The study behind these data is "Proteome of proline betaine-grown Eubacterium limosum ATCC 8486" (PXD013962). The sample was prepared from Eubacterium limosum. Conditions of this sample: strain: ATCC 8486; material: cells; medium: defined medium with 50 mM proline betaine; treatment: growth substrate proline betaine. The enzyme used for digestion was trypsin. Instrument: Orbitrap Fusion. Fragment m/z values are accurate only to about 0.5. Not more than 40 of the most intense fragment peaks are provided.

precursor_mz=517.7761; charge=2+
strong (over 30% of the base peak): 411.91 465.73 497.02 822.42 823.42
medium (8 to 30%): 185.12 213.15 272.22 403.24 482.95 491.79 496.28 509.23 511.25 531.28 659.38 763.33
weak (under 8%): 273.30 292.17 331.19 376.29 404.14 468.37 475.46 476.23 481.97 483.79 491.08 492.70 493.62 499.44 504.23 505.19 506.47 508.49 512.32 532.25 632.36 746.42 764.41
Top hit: VIYQQMPR (prob. 99%)
Mods: none
Elemental formula: C46H75N13O12S
Calculated mass: 1033.5379 Da
Mass error: -0.2 ppm
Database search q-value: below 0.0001
Neutral mass: 1033.538 Da
Stretches of unproven order: P7-R8
Marked peaks:
a2 185.12
b2 213.15
y2 272.22
b3 376.29
y3 403.24
y3 iso1 404.14
y6²⁺ 411.91
y7²⁺ 468.37
b4 504.23
y4 531.28
y4 iso1 532.25
b5 632.36
y5 659.38
b6-NH3 746.42
b6 763.33
b6 iso1 764.41
y6 822.42
y6 iso1 823.42